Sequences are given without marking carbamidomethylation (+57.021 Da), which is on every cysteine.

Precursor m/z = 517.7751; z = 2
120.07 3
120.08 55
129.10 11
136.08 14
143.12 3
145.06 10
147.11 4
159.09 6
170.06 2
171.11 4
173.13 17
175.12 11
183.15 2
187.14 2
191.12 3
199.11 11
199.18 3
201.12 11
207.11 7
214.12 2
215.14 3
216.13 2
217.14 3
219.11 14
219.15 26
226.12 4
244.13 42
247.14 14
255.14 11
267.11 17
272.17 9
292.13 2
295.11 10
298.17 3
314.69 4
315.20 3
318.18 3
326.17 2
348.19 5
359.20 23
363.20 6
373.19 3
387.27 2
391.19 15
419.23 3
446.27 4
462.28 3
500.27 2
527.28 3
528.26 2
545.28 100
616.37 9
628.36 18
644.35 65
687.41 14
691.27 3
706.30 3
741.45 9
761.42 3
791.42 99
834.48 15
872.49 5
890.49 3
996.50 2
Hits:
1) SGVFVWSPR (0.99)
Modified residues: none | Elemental formula: C49H71N13O12 | Mass error: +1.1 ppm | Share of listed intensity explained: 65% | Bond coverage: 7 of 8 | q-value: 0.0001 | Precursor neutral mass: 1033.536 Da
Peaks accounted for:
120.08,immonium F
145.06,b2
159.09,immonium W
175.12,y1
216.13,a3
219.15,int VF-CO
226.12,b3-H2O
244.13,b3
247.14,int VF
255.14,y2-NH3
272.17,y2
359.20,y3
363.20,a4
391.19,b4
528.26,y4-NH3
545.28,y4
644.35,y5
791.42,y6
890.49,y7

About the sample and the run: Sample source (organism): Caenorhabditis elegans. Sample conditions: material: embryos; treatment: heat stress (26 °C); extract: GFP-Trap immunoprecipitation. Enzyme: trypsin. Acquisition: HCD on Orbitrap Exploris 480.